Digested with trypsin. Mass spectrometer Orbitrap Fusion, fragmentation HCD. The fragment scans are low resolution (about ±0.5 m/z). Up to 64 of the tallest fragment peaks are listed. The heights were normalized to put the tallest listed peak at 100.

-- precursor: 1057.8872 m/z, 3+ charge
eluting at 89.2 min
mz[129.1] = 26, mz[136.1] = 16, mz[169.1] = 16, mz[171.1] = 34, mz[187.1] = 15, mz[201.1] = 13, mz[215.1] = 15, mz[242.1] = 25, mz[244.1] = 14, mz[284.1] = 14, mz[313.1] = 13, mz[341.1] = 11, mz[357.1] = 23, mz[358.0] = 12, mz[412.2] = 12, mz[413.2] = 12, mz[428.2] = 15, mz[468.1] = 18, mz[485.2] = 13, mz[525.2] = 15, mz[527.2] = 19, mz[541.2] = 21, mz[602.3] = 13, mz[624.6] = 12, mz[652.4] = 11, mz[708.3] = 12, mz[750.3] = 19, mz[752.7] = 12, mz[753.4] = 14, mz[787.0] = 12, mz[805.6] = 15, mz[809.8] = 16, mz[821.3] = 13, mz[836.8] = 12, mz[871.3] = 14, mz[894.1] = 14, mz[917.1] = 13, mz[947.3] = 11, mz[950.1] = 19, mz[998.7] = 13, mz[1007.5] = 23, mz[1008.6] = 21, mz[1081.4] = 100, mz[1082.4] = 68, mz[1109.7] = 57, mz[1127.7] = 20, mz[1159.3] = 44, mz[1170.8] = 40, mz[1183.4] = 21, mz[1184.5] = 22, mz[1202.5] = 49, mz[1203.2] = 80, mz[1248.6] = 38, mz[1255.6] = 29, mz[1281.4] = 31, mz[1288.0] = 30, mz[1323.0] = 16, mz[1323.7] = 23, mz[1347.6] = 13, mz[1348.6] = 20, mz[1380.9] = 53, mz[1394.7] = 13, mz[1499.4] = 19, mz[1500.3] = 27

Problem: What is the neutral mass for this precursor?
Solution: In daltons, 3170.640, from (m/z − 1.00728) × 3.

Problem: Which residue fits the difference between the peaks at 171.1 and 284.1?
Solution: The gap equals 113.0 and corresponds to leucine or isoleucine (L/I), which has a residue mass of 113.1.

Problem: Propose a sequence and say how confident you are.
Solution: VALQDAGLSVSDIDDVILVGGQTRM[Oxidation]PMVQK, 85%; alternatively VALQDAGLSVSDIDDVILVGGQTRMPM[Oxidation]VQK, 10%

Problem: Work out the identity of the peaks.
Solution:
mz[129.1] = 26 [y(1)-H2O+], mz[136.1] = 16 [n/a], mz[169.1] = 16 [n/a], mz[171.1] = 34 [b(2)+], mz[187.1] = 15 [n/a], mz[201.1] = 13 [n/a], mz[215.1] = 15 [n/a], mz[242.1] = 25 [n/a], mz[244.1] = 14 [n/a], mz[284.1] = 14 [b(3)+], mz[313.1] = 13 [n/a], mz[341.1] = 11 [n/a], mz[357.1] = 23 [y(3)-NH3+], mz[358.0] = 12 [n/a], mz[412.2] = 12 [b(4)+], mz[413.2] = 12 [n/a], mz[428.2] = 15 [n/a], mz[468.1] = 18 [n/a], mz[485.2] = 13 [n/a], mz[525.2] = 15 [n/a], mz[527.2] = 19 [b(5)+], mz[541.2] = 21 [n/a], mz[602.3] = 13 [y(5)+], mz[624.6] = 12 [n/a], mz[652.4] = 11 [n/a], mz[708.3] = 12 [n/a], mz[750.3] = 19 [b(15)++ or b(8)-H2O+], mz[752.7] = 12 [n/a], mz[753.4] = 14 [n/a], mz[787.0] = 12 [n/a], mz[805.6] = 15 [n/a], mz[809.8] = 16 [n/a], mz[821.3] = 13 [n/a], mz[836.8] = 12 [n/a], mz[871.3] = 14 [n/a], mz[894.1] = 14 [n/a], mz[917.1] = 13 [n/a], mz[947.3] = 11 [n/a], mz[950.1] = 19 [n/a], mz[998.7] = 13 [n/a], mz[1007.5] = 23 [n/a], mz[1008.6] = 21 [n/a], mz[1081.4] = 100 [n/a], mz[1082.4] = 68 [n/a], mz[1109.7] = 57 [y(20)++], mz[1127.7] = 20 [n/a], mz[1159.3] = 44 [y(21)++], mz[1170.8] = 40 [n/a], mz[1183.4] = 21 [n/a], mz[1184.5] = 22 [n/a], mz[1202.5] = 49 [y(22)++], mz[1203.2] = 80 [n/a], mz[1248.6] = 38 [y(11)+], mz[1255.6] = 29 [n/a], mz[1281.4] = 31 [n/a], mz[1288.0] = 30 [y(24)++], mz[1323.0] = 16 [y(25)++], mz[1323.7] = 23 [n/a], mz[1347.6] = 13 [y(12)+], mz[1348.6] = 20 [n/a], mz[1380.9] = 53 [y(26)++], mz[1394.7] = 13 [n/a], mz[1499.4] = 19 [n/a], mz[1500.3] = 27 [n/a]

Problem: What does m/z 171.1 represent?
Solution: The m/z 171.1 peak is b(2)+, meaning the first 2 residues (VA), charge 1+.

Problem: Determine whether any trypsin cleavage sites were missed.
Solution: Yes, 1; the enzyme did not cut after R24.

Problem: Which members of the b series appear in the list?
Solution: b2, b3, b4 and b5.